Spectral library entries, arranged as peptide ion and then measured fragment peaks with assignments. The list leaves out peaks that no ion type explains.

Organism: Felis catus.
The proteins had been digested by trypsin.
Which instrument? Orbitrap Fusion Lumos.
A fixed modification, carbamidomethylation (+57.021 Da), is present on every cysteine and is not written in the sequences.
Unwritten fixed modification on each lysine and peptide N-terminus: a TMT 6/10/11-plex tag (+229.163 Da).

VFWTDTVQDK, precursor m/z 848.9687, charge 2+
120.080	4	F immonium
159.091	3	W immonium
230.169	100	tag ion
301.243	41	a1
306.160	3	internal-FW-CO
329.237	60	b1
334.154	4	internal-FW
376.274	69	y1
448.311	6	a2
476.305	41	b2
491.301	14	y2
602.332	4	y3-NH3
619.359	26	y3
634.389	10	a3
662.383	17	b3
718.426	9	y4
763.431	8	b4
819.473	29	y5
839.959	10	prec-H2O 2+
878.456	44	b5
934.499	13	y6
951.508	3	a6
961.491	6	b6-H2O
979.503	15	b6
1035.545	28	y7
1050.571	4	a7
1060.562	4	b7-H2O
1078.571	11	b7
1203.621	3	y8-H2O
1206.631	6	b8
1221.623	22	y8
1321.651	17	b9
1350.683	3	y9-H2O
1368.689	33	y9
Estimated confidence: confident, 99%

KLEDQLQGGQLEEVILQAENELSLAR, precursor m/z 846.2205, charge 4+
230.169	22	tag ion
446.271	16	y4
536.821	13	b5 2+
559.350	13	y5
593.364	17	b6 2+
657.393	43	b7 2+
714.415	23	b9 2+
778.444	100	b10 2+
834.985	48	b11 2+
899.509	56	b12 2+
964.026	77	b13 2+
1002.516	28	y9
1013.561	30	b14 2+
1130.581	27	y10
1243.658	24	y11
Estimated confidence: confident, 99%

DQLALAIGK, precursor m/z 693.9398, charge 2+
101.070	9	Q immonium
230.169	96	tag ion
345.196	53	b1
376.274	57	y1
433.296	80	y2
445.260	17	a2
473.254	53	b2
546.379	56	y3
558.342	26	a3
586.338	71	b3
617.417	65	y4
629.378	14	a4
657.375	94	b4
684.933	28	prec-H2O 2+
730.500	51	y5
742.465	9	a5
770.458	76	b5
801.537	54	y6
841.495	100	b6
914.620	27	y7
954.579	43	b7
1011.607	12	b8
1042.676	19	y8
Estimated confidence: confident, 99%

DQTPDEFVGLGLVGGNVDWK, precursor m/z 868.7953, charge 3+
102.054	9	E immonium
120.080	75	F immonium
171.113	10	internal-GL
213.087	11	internal-PD
228.134	13	internal-GLG
230.170	54	tag ion
327.202	12	internal-VGLG
342.132	14	internal-PDE
376.275	71	y1
562.354	73	y2
574.304	45	b3
677.381	55	y3
786.383	27	b5
887.424	16	a6
915.425	83	b6
947.513	32	y6
1004.534	100	y7
1044.483	13	b7-H2O
1062.490	78	b7
1103.605	25	y8
1161.556	27	b8
1218.579	49	b9
Estimated confidence: confident, 99%

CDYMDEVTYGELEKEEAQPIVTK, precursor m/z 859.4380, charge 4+
102.055	11	E immonium
136.075	51	Y immonium
201.086	22	internal-EA
230.169	61	tag ion
245.076	17	internal-DE
376.275	64	y1
393.767	17	y5 2+
477.322	62	y2
487.304	18	internal-EK
505.227	29	b2
576.391	89	y3
668.289	42	b3
689.475	21	y4
786.526	100	y5
799.329	23	b4
914.355	52	b5
1043.396	98	b6
1142.473	26	b7
1161.036	24	b15 2+
1261.074	28	b17 2+
1325.099	21	b18 2+
Estimated confidence: confident, 99%